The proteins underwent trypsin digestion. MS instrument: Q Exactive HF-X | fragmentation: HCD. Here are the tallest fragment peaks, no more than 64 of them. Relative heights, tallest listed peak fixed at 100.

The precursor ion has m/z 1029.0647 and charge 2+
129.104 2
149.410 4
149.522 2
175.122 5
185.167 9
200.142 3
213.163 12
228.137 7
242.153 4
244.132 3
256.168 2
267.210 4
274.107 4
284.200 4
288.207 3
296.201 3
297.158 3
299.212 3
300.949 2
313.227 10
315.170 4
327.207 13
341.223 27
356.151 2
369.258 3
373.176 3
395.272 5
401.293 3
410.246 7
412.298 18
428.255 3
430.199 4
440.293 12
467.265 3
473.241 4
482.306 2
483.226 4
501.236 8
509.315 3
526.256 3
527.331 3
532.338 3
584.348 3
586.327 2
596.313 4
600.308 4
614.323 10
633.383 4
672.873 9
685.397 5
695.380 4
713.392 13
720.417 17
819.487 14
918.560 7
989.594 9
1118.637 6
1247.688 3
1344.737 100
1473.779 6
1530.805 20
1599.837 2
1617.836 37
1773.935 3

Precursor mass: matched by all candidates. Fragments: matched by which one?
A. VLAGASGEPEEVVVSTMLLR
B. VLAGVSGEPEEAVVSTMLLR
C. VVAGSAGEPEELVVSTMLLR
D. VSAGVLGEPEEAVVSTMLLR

B, peptide VLAGVSGEPEEAVVSTMLLR. Matched b and y ions per candidate: 12 for A, 23 for B, 9 for C and 18 for D.

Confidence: 0.99
Identified fragments: y1 at 175.122 | a2 at 185.167 | b2 at 213.163 | int AGV at 228.137 | int LAG at 242.153 | int GVS at 244.132 | int SGE at 274.107 | b3 at 284.200 | y2 at 288.207 | a4 at 313.227 | int AGVS at 315.170 | b4 at 341.223 | int EPE at 356.151 | int VSGE at 373.176 | y3 at 401.293 | a5 at 412.298 | b5 at 440.293 | b6-H2O at 509.315 | int PEEAV at 526.256 | b6 at 527.331 | y4 at 532.338 | b7 at 584.348 | y5 at 633.383 | y12^2+ at 672.873 | a8 at 685.397 | b8-H2O at 695.380 | b8 at 713.392 | y6 at 720.417 | y7 at 819.487 | y8 at 918.560 | y9 at 989.594 | y10 at 1118.637 | y11 at 1247.688 | y12 at 1344.737 | y13 at 1473.779 | y14 at 1530.805 | y15-H2O at 1599.837 | y15 at 1617.836 | y17 at 1773.935